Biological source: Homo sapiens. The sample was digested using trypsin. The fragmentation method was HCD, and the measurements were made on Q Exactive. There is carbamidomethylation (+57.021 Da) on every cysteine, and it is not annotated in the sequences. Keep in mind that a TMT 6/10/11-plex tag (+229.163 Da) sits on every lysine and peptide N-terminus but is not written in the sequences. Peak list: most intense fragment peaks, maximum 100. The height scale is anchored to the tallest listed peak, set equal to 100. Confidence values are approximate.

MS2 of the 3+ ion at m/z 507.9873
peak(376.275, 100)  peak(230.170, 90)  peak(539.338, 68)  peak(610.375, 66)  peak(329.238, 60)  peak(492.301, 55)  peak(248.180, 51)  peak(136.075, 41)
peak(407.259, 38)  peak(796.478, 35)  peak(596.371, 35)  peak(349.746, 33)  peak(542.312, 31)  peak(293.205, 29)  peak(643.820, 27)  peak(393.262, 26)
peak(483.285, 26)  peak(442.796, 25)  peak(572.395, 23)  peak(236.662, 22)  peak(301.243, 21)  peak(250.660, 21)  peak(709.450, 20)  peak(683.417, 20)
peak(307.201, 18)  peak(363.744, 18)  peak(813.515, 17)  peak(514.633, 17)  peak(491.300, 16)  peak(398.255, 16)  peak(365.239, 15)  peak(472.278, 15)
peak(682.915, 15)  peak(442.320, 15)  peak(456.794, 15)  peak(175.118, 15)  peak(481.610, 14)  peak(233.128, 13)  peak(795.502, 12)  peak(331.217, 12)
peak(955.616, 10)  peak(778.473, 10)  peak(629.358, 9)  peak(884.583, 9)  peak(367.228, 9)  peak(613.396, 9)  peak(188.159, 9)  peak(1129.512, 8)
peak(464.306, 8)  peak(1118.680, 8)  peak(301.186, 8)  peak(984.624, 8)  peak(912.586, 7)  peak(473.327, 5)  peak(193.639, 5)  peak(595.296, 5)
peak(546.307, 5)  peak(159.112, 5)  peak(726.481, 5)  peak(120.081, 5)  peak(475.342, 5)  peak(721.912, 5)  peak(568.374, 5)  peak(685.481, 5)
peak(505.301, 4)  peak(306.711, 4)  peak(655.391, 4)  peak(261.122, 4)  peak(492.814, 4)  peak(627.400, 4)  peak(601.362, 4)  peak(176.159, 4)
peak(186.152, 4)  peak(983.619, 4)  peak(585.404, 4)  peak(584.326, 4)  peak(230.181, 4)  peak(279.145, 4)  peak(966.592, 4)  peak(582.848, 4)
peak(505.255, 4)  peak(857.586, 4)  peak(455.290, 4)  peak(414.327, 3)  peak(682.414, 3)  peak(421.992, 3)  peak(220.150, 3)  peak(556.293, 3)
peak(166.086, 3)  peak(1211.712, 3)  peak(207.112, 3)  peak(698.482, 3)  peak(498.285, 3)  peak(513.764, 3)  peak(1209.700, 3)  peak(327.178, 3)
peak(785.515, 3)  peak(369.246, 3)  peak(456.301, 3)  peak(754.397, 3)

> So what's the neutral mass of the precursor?
Taking the proton mass 1.00728 off the m/z and then multiplying by 3 gives 1520.940 Da.

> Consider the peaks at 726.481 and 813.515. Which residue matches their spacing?
The two peaks differ by 87.034; this matches serine (S), residue mass 87.032.

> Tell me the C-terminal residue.
Lysine [K].

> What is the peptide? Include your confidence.
RNLLSVAYK (very strong)

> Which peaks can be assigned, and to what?
- 376.275: y1
- 539.338: y2
- 610.375: y3
- 709.450: y4
- 796.478: y5
- 193.639: b1++
- 250.660: b2++
- 613.396: b3
- 307.201: b3++
- 726.481: b4
- 363.744: b4++
- 813.515: b5
- 407.259: b5++
- 912.586: b6
- 456.794: b6++
- 983.619: b7
- 778.473: y5-H2O
- 1118.680: y8-H2O
- 483.285: b2-NH3
- 596.371: b3-NH3
- 795.502: b5-H2O
- 398.255: b5-H2O++
- 966.592: b7-NH3
- 585.404: a3
- 698.482: a4
- 785.515: a5
- 884.583: a6
- 136.075: immonium Y
- 230.170: intact tag

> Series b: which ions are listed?
b1, b2, b3, b4, b5, b6 and b7.

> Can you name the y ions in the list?
y1, y2, y3, y4 and y5.

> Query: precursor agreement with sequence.
The theoretical m/z is 507.9888, which gives an error of -2.9 ppm.